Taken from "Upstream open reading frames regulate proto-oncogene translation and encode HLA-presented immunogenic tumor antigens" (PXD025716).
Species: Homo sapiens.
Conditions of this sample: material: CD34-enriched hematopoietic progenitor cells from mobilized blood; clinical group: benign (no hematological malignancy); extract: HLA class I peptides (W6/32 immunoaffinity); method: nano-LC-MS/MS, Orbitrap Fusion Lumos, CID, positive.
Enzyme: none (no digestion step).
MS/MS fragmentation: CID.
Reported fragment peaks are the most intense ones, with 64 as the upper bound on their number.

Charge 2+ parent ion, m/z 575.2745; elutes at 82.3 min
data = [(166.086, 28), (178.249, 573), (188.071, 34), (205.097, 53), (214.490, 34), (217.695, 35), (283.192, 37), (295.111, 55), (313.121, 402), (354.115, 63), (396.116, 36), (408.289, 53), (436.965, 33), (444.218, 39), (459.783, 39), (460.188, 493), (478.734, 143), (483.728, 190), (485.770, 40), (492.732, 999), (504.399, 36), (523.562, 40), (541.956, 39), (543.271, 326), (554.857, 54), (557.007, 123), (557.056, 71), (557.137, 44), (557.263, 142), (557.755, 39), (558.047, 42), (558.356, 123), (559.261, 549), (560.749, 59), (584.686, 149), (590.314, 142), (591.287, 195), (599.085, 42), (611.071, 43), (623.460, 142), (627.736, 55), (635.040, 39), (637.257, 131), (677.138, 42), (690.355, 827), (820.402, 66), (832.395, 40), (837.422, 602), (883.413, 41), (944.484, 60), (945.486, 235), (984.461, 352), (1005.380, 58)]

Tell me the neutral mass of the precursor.
1148.534 Da; that is (m/z − 1.00728) times 2.

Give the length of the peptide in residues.
Length: 9 residues.

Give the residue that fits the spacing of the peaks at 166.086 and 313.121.
The match is methionine (M) with oxidation: gap 147.035, residue mass 147.035.

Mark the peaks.
- y1 +F, 166.086
- y2 +M(ox), 313.121
- y3 +F, 460.188
- y4 +V, 559.261
- b4, 444.218
- b5 +F, 591.287
- b6 +V, 690.355
- b7 +F, 837.422
- b8 +M(ox), 984.461
- b8++, 492.732
- y2-H2O, 295.111
- b7-NH3, 820.402
- b8-H2O++, 483.728
- precursor-CH4SO++, 543.271

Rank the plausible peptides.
{"RTADFVFM(ox)F": "99%"}